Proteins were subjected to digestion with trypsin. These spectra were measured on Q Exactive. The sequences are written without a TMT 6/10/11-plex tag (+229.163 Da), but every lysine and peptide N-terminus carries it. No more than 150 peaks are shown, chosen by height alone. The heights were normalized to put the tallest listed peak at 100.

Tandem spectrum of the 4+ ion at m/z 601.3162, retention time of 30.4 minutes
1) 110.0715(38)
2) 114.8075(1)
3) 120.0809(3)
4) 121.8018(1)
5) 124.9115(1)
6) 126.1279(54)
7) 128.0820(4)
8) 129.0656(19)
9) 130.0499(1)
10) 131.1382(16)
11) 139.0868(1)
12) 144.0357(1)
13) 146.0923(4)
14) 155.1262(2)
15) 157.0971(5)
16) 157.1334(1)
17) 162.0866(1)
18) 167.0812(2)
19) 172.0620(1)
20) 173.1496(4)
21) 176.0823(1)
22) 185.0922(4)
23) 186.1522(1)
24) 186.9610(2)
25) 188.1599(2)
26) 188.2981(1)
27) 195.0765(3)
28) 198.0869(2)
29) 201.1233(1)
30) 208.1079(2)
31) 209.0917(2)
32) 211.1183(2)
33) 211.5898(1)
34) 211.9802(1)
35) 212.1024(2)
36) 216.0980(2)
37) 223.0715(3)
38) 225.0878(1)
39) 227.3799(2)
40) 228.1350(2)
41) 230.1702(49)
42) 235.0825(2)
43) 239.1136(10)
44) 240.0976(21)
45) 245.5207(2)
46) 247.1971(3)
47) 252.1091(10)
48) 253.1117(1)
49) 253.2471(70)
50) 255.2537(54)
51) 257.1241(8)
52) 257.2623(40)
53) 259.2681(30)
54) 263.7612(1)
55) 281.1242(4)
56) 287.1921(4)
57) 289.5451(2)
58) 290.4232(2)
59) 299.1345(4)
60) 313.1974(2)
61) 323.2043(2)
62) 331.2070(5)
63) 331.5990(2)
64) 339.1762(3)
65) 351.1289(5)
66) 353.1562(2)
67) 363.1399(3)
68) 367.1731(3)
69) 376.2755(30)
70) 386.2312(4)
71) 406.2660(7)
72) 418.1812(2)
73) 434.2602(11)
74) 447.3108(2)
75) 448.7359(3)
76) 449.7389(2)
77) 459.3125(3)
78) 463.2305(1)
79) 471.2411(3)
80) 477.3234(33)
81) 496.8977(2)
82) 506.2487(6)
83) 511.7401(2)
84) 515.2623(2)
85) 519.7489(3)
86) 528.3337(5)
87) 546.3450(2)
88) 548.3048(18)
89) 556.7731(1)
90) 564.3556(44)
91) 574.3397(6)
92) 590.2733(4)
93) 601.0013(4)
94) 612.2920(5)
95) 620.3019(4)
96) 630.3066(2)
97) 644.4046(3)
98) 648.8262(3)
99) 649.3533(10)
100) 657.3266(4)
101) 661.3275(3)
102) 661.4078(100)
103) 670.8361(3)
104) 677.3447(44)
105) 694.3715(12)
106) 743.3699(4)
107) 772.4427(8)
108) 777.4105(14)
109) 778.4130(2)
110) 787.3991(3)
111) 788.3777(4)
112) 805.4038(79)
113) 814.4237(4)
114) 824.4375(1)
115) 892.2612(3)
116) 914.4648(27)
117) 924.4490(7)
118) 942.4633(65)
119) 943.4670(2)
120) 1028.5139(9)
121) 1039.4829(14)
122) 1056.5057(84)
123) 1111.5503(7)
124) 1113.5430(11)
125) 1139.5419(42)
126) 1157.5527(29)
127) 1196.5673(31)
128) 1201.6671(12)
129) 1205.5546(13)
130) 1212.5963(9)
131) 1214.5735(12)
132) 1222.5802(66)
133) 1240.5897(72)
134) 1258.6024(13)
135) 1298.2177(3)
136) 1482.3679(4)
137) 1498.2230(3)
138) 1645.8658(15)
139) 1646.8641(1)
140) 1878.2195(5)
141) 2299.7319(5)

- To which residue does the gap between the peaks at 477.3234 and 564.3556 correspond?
  It works out to 87.0322, which fits serine (S) (residue mass 87.0320).

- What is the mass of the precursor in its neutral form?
  Take the m/z, subtract 1.00728, multiply what remains by 4, and you get 2401.236 Da.

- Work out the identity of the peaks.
  376.2755 y1; 477.3234 y2; 564.3556 y3; 661.4078 y4; 331.2070 y4++; 287.1921 b1; 434.2602 b2; 548.3048 b3; 677.3447 b4; 805.4038 b5; 942.4633 b6; 1056.5057 b7; 1157.5527 b8; 1258.6024 b9; 743.3699 b11++; 459.3125 y2-H2O; 546.3450 y3-H2O; 772.4427 y5-NH3; 386.2312 y5-H2O++; 787.3991 b5-H2O; 788.3777 b5-NH3; 924.4490 b6-H2O; 1039.4829 b7-NH3; 519.7489 b7-H2O++; 1139.5419 b8-H2O; 1240.5897 b9-H2O; 406.2660 a2; 649.3533 a4; 777.4105 a5; 914.4648 a6; 1028.5139 a7; 157.0971 internal-PS-CO; 167.0812 internal-PS-H2O; 185.0922 internal-PS; 198.0869 internal-NT-H2O; 201.1233 internal-TV; 216.0980 internal-NT; 228.1350 internal-VQ; 252.1091 internal-HN; 257.1241 internal-QQ; 353.1562 internal-HNT; 110.0715 imm. H; 120.0809 imm. F; 230.1702 whole tag; 126.1279 reporter ion; 131.1382 reporter ion; 253.1117 internal-HN isotope; 778.4130 a5 isotope; 943.4670 b6 isotope

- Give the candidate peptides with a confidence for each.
    GFNEQHNTTVQQQPSTK (99%)

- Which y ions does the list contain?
  y1, y2, y3 and y4.

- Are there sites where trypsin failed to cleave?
  Missed cleavages: none.

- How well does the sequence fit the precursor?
  A theoretical m/z of 601.3171 puts the error at -1.4 ppm.